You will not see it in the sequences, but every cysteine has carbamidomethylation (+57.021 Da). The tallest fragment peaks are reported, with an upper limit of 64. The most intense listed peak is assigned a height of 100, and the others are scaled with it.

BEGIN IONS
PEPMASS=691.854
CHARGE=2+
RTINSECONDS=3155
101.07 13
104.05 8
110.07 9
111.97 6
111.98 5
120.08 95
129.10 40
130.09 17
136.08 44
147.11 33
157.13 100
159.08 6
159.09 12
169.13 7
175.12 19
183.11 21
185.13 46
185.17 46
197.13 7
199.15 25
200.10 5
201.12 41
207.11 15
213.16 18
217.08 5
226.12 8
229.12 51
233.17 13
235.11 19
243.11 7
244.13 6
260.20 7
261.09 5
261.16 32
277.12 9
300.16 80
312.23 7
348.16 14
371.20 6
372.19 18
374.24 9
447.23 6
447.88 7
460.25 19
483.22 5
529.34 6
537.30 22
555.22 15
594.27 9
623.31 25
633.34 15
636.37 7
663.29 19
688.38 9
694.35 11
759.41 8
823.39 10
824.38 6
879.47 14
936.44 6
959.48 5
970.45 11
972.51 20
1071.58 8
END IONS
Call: AIDLFEAYAQNK, high, 99%
Modifications: none; Chemical formula: C63H95N15O20; Theoretical neutral mass: 1381.6878 Da; Share of listed intensity explained: 64%; Bond coverage: 9 of 11; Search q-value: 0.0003; Protein match: Uncharacterized protein (TPE_2369, S6A1Q5); Position in protein: 6-17; Residues whose order the peaks leave open: A1-I2, A9-Q10
Explained peaks: a2 157.13 | immonium F 120.08 | b3 300.16 | internal-ID 229.12 | b2 185.13 | immonium Y 136.08 | internal-ID-CO 201.12 | y1-H2O 129.10 | y1 147.11 | y2 261.16 | y5 623.31 | internal-AY 235.11 | y4 460.25 | y3-NH3 372.19 | y1-NH3 130.09 | internal-AY-CO 207.11 | internal-FEA 348.16 | immonium Q 101.07 | y6 694.35 | y8 970.45 | y7 823.39 | internal-FE 277.12 | internal-QN 243.11 | y2-NH3 244.13 | y3-H2O 371.20 | internal-AQ 200.10

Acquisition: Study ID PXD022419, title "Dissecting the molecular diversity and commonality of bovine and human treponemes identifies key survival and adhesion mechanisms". The proteins underwent trypsin digestion. Instrument of acquisition: Q Exactive.